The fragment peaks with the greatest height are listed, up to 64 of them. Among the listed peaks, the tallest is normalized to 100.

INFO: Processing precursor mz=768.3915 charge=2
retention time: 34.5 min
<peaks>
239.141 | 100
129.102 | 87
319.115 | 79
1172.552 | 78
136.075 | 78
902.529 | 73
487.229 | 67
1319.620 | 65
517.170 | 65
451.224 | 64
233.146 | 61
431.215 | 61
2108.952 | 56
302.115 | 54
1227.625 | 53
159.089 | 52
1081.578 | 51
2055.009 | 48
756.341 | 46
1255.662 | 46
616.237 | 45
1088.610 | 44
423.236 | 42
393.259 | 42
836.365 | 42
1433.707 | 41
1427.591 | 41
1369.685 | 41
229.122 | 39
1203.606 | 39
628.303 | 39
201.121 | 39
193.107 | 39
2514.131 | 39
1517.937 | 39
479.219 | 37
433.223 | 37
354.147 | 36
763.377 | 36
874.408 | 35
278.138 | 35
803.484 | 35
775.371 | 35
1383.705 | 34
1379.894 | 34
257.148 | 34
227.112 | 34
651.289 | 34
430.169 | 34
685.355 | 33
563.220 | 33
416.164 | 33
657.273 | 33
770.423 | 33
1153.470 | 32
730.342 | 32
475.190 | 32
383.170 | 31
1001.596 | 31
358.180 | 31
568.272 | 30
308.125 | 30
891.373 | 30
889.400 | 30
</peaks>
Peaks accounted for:
803.484	y7
902.529	y8 +V
1001.596	y9 +V
1088.610	y10 +S
889.400	b7
1172.552	b10 +PSV
1319.620	b11 +F
517.170	b4-H2O
616.237	b5-H2O
651.289	b11-H2O(2+)
Candidates, best first:
  [Acetyl]-M[Oxidation]EESVVRPSVFVV (prob. 0.99)
PTMs: acetylation on the N-terminus and oxidation on M1 | Elemental formula: C68H110N16O22S | Calculated monoisotopic mass: 1534.7701 Da | Mass error: -1.1 ppm | Species: Homo sapiens

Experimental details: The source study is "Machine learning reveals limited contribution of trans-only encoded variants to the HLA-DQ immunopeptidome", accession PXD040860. Organism(s): Homo sapiens. Sample details: run type: fraction series; strain: IHW09013; material: HLA-homozygous B lymphoblastoid cells; medium: RPMI with 15% fetal bovine serum and sodium pyruvate; extract: HLA-DQ-bound peptides (SPVL3 antibody affinity eluate); fraction: RP-HPLC fraction 26. The workflow contained no protease digestion step. MS used: TripleTOF 5600.